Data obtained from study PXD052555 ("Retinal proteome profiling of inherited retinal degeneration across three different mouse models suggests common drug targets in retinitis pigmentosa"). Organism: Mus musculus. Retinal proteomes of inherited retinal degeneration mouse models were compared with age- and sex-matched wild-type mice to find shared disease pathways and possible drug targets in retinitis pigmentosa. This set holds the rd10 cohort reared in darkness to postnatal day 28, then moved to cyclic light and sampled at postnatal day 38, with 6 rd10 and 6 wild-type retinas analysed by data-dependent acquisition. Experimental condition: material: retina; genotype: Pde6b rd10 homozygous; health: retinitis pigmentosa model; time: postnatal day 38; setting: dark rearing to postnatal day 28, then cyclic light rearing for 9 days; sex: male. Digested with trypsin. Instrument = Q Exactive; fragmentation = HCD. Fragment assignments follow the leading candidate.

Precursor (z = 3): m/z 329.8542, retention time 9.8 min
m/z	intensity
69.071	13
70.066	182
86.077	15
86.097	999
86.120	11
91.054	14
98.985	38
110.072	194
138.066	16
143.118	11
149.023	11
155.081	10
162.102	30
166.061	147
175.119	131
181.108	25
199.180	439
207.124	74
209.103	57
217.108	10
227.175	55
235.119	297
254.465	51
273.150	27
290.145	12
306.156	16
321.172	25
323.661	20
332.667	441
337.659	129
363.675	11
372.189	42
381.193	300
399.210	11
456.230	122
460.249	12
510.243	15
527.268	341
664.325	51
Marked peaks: 175.119 (y1); 399.210 (y3); 456.230 (y4); 527.268 (y5); 664.325 (y6); 332.667 (y6 2+); 381.193 (y7 2+); 254.465 (y7 3+); 227.175 (b2); 510.243 (y5-NH3); 323.661 (y6-H2O 2+); 372.189 (y7-H2O 2+); 199.180 (a2); 181.108 (int(HA-CO)); 207.124 (int(PH-CO)); 209.103 (int(HA)); 235.119 (int(PH)); 306.156 (int(PHA)); 70.066 (imm. P); 86.097 (imm. L/I); 110.072 (imm. H)
First choice: LIPHAGSHR (99%)
Precursor mass error: -0.2 ppm | Bond coverage: 6 of 8 | Observed mass: 986.541 Da | Residues whose order the peaks leave open: S7-H8